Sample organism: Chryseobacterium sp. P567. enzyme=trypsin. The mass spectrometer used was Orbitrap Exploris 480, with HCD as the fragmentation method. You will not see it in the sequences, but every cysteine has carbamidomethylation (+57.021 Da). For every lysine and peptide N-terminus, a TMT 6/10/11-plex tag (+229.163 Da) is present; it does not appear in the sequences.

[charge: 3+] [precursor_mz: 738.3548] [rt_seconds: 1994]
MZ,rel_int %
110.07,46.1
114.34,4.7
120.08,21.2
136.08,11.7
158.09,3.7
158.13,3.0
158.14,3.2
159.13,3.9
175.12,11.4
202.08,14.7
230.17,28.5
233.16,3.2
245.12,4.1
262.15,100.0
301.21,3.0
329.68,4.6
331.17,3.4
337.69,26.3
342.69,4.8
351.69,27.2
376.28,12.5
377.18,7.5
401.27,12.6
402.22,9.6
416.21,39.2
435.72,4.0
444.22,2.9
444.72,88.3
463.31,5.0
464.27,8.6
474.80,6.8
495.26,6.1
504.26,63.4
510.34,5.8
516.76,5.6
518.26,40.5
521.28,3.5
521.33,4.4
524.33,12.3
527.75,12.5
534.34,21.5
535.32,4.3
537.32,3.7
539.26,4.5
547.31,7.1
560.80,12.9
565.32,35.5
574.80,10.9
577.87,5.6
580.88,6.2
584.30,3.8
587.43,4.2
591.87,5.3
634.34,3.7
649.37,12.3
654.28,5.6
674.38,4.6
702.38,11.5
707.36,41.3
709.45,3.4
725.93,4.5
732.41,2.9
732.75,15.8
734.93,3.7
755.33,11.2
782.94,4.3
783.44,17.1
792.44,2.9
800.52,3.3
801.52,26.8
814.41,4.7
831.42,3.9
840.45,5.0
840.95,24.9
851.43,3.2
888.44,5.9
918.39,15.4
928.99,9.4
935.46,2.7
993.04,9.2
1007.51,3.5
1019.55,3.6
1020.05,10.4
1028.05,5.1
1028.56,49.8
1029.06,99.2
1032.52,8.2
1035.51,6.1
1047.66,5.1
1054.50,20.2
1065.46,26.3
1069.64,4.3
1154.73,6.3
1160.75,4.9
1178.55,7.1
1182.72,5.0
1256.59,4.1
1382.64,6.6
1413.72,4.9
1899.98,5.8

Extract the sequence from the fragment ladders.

The precursor m/z of 738.3548 at charge 3+ translates to a neutral mass of 2212.043 Da.

The y ladder begins at 19.018 (water plus a proton) and is read from the C-terminus:
y1 175.12: +156.10 = R
y2 262.15: +87.03 = S
y3 377.18: +115.03 = D
y5 654.28: +277.10 = tentatively N + Y, order unknown
y6 755.33: +101.05 = T
y7 918.39: +163.06 = Y
y8 1065.46: +147.07 = F
y9 1178.55: +113.09 = L/I
y11 1382.64: +204.09 = tentatively F + G, order unknown
MH+ - last y ion: 830.41 = an open gap

b series, read from the N-terminus, beginning at a proton (1.007):
b1 301.21: +300.20 = A with the terminal +229.16
b2 464.27: +163.06 = Y
b3 565.32: +101.05 = T
b4 702.38: +137.06 = H
b5 831.42: +129.04 = E
b6 888.44: +57.02 = G
b7 1035.51: +147.07 = F

Combined: AYTHEGFLFYT<277.10>DSR. These steps give only the mass of each gap. I and L are not distinguished.

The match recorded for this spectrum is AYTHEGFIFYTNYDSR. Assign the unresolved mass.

277.10 Da is NY, whose residues add up to 277.106.
Total: 2212.043 Da calculated, 2212.043 Da from the precursor.

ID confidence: almost certain
Ions assigned: 110.07 (H immonium), 120.08 (F immonium), 136.08 (Y immonium), 158.09 (y1-NH3), 175.12 (y1), 230.17 (cleaved tag), 245.12 (y2-NH3), 262.15 (y2), 301.21 (b1), 342.69 (b4-H2O(2+)), 351.69 (b4(2+)), 377.18 (y3), 416.21 (b5(2+)), 435.72 (b6-H2O(2+)), 444.72 (b6(2+)), 464.27 (b2), 518.26 (b7(2+)), 537.32 (a3), 547.31 (b3-H2O), 565.32 (b3), 574.80 (b8(2+)), 654.28 (y5), 674.38 (a4), 702.38 (b4), 755.33 (y6), 831.42 (b5), 888.44 (b6), 918.39 (y7), 1007.51 (a7), 1035.51 (b7), 1065.46 (y8), 1178.55 (y9), 1382.64 (y11)